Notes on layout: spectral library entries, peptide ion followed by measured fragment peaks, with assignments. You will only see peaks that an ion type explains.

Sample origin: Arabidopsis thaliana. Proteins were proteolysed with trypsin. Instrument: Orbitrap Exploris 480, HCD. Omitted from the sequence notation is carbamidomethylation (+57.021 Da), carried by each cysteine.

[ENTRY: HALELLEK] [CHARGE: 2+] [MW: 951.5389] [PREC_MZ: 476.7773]
Peak mz intensity assignment
1 129.100 100 y1-H2O
2 130.084 55 y1-NH3
3 147.110 67 y1
4 181.107 66 a2
5 209.101 72 b2
6 258.141 35 y2-H2O
7 304.173 26 b3-H2O
8 314.168 20 internal ALE
9 322.184 16 b3
10 451.224 49 b4
11 564.304 58 b5
12 677.388 27 b6
13 744.440 30 y6
14 815.480 19 y7
How sure: 99%

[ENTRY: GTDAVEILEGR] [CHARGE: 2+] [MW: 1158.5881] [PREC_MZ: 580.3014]
Peak mz intensity assignment
1 158.091 42 y1-NH3
2 159.075 39 b2
3 175.117 47 y1
4 256.088 39 b3-H2O
5 274.101 27 b3
6 294.177 35 y5^2+
7 345.134 35 b4
8 474.261 52 y4
9 587.338 67 y5
10 716.380 100 y6
11 815.452 37 y7
How sure: 99%

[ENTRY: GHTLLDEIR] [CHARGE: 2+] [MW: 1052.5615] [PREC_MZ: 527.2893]
Peak mz intensity assignment
1 167.091 31 a2
2 175.117 42 y1
3 195.085 100 b2
4 288.199 43 y2
5 296.132 39 b3
6 518.275 22 p-H2O^2+
7 645.349 21 y5
8 758.431 63 y6
9 841.471 23 y7-H2O
10 859.475 89 y7
How sure: 99%

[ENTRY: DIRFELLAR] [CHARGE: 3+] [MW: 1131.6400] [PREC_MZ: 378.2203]
Peak mz intensity assignment
1 120.079 52 imm(F)
2 158.090 23 y1-NH3
3 175.117 70 y1
4 201.120 93 a2
5 246.152 85 y2
6 359.234 100 y3
7 385.210 31 b3
8 452.764 45 y7^2+
9 472.321 41 y4
10 532.276 23 b4
11 661.318 74 b5
How sure: 99%

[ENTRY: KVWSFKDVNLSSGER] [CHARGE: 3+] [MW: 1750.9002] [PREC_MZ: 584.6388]
Peak mz intensity assignment
1 120.079 44 imm(F)
2 159.089 41 imm(W)
3 175.116 39 y1
4 228.168 22 b2
5 448.211 35 y4
6 535.237 100 y5
7 648.320 56 y6
8 762.364 52 y7
9 861.424 25 y8
10 976.455 62 y9
11 1104.543 26 y10
How sure: 99%